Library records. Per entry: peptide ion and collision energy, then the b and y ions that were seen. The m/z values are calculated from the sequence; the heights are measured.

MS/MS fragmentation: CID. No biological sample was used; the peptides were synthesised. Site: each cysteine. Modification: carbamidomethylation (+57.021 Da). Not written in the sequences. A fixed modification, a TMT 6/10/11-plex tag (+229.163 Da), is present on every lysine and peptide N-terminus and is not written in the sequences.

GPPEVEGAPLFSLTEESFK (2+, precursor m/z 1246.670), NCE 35
376.276: 5% (y1)
384.244: 2% (b2)
523.344: 8% (y2)
610.340: 54% (b4)
709.408: 19% (b5)
739.419: 16% (y4)
838.451: 35% (b6)
868.461: 10% (y5)
895.472: 32% (b7)
966.509: 71% (b8)
969.509: 21% (y6)
1055.051: 1% (y17 2+)
1063.562: 3% (b9)
1082.593: 11% (y7)
1103.578: 68% (y18 2+)
1169.625: 34% (y8)
1176.646: 13% (b10)
1316.694: 19% (y9)
1323.715: 15% (b11)
1410.747: 6% (b12)
1429.778: 3% (y10)
1523.831: 6% (b13)
1526.830: 100% (y11)
1597.867: 11% (y12)
1624.878: 4% (b14)
1654.889: 38% (y13)
1753.921: 7% (b15)
1783.932: 16% (y14)
1883.000: 21% (y15)
1969.996: 3% (b17)

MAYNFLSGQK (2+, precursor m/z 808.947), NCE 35
361.211: 39% (b1)
376.276: 36% (y1)
432.248: 46% (b2)
504.334: 9% (y2)
561.356: 46% (y3)
593.327: 2% (y8 2+)
595.311: 39% (b3)
628.845: 1% (y9 2+)
648.388: 100% (y4)
709.354: 64% (b4)
761.472: 59% (y5)
856.422: 52% (b5)
908.540: 53% (y6)
969.507: 57% (b6)
1022.583: 59% (y7)
1056.539: 36% (b7)
1113.560: 9% (b8)
1185.646: 49% (y8)
1241.619: 25% (b9)
1256.684: 48% (y9)

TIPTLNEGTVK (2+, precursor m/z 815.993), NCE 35
331.218: 23% (b1)
376.276: 16% (y1)
444.302: 42% (b2)
475.344: 6% (y2)
576.392: 3% (y3)
594.345: 4% (y9 2+)
633.413: 20% (y4)
642.402: 5% (b4)
650.887: 4% (y10 2+)
755.486: 7% (b5)
762.456: 6% (y5)
869.529: 4% (b6)
876.499: 13% (y6)
989.583: 5% (y7)
998.572: 11% (b7)
1055.593: 2% (b8)
1090.631: 4% (y8)
1156.641: 5% (b9)
1187.683: 100% (y9)
1255.710: 8% (b10)
1300.767: 8% (y10)

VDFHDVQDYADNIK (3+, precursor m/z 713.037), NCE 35
329.239: 2% (b1)
359.718: 2% (y4 2+)
364.700: 4% (b4 2+)
376.276: 55% (y1)
422.214: 26% (b5 2+)
444.266: 23% (b2)
471.748: 27% (b6 2+)
489.360: 21% (y2)
535.777: 24% (b7 2+)
591.334: 6% (b3)
593.291: 100% (b8 2+)
603.403: 30% (y3)
647.846: 3% (y9 2+)
674.822: 43% (b9 2+)
718.430: 19% (y4)
728.393: 9% (b4)
767.854: 23% (b11 2+)
773.889: 5% (y11 2+)
789.467: 31% (y5)
824.876: 44% (b12 2+)
843.420: 9% (b5)
847.423: 19% (y12 2+)
881.418: 69% (b13 2+)
942.488: 13% (b6)
952.530: 17% (y6)
1067.557: 12% (y7)
1070.547: 3% (b7)
1185.574: 2% (b8)
1195.616: 6% (y8)
1294.684: 1% (y9)

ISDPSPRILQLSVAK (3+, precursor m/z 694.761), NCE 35
447.313: 1% (y2)
545.313: 37% (b3)
546.381: 7% (y3)
633.413: 1% (y4)
768.951: 2% (b12 2+)
769.485: 100% (y12 2+)

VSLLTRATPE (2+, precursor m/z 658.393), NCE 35
245.113: 39% (y2)
329.239: 35% (b1)
346.161: 4% (y3)
416.271: 20% (b2)
417.198: 4% (y4)
450.297: 48% (b6 2+)
485.816: 17% (b7 2+)
529.355: 31% (b3)
536.340: 100% (b8 2+)
573.299: 6% (y5)
584.866: 15% (b9 2+)
642.439: 42% (b4)
674.347: 12% (y6)
743.486: 22% (b5)
787.431: 21% (y7)
899.588: 5% (b6)
900.515: 20% (y8)
970.625: 7% (b7)
987.547: 88% (y9)
1071.672: 26% (b8)

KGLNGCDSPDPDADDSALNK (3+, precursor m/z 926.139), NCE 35
376.276: 2% (y1)
436.292: 2% (b4 2+)
490.319: 4% (y2)
544.818: 1% (b6 2+)
587.428: 2% (b1)
602.331: 58% (b7 2+)
603.403: 15% (y3)
637.825: 5% (y10 2+)
645.847: 9% (b8 2+)
674.440: 3% (y4)
743.865: 9% (y12 2+)
751.887: 100% (b10 2+)
757.534: 1% (b3)
761.472: 12% (y5)
787.381: 2% (y13 2+)
800.414: 1% (b11 2+)
857.927: 21% (b12 2+)
871.577: 2% (b4)
876.499: 9% (y6)
893.446: 6% (b13 2+)
950.959: 7% (b14 2+)
991.526: 4% (y7)
1008.473: 11% (b15 2+)
1051.989: 2% (b16 2+)
1062.563: 11% (y8)
1087.507: 3% (b17 2+)
1088.629: 2% (b6)
1144.049: 3% (b18 2+)
1177.590: 1% (y9)
1203.656: 5% (b7)
1274.643: 33% (y10)
1290.688: 4% (b8)
1389.670: 1% (y11)
1486.722: 2% (y12)
1502.767: 3% (b10)
1573.754: 5% (y13)